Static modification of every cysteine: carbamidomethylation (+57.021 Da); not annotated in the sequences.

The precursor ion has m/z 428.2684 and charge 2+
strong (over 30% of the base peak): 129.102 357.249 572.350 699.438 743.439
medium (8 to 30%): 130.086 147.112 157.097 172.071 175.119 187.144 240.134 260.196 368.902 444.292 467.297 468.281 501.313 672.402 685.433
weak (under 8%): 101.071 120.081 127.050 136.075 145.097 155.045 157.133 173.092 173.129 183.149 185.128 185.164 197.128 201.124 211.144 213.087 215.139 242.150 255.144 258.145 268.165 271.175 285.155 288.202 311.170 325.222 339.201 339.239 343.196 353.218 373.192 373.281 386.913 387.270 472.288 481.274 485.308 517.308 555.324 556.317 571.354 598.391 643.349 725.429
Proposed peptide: GVTIQPLK
Match confidence: 99%
Next best: none
Modifications: none | Monoisotopic mass: 854.5226 Da | Precursor mass error: -0.4 ppm | Bond coverage: 6 of 7 | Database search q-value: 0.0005 | Source protein: Large ribosomal subunit protein uL15m (MRPL15, Q9P015) | Protein positions: 126-133 | Protein's organism: Homo sapiens | Residues whose order the peaks leave open: G1-V2
Fragment assignments: y1 147.11, y2 260.20, y3 357.25, y4 485.31, y5 598.39, y6 699.44, b2 157.10, b3 258.15, y1-NH3 130.09, y3-H2O 339.24, y4-H2O 467.30, y4-NH3 468.28, b3-H2O 240.13, b4-H2O 353.22, b5-H2O 481.27, a2 129.10, internal VT-CO 173.13, internal PL-CO 183.15, internal TI-CO 187.14, internal TI-H2O 197.13, internal VT 201.12, internal PL 211.14, internal TI 215.14, internal IQ 242.15, internal IQP 339.20, internal TIQ 343.20, Imm-Q 101.07

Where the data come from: The material is from Homo sapiens. Sample conditions: strain: VCaP; material: prostate cancer cell line. Protease for the digest: trypsin. Spectra were recorded on Q Exactive Plus using HCD fragmentation.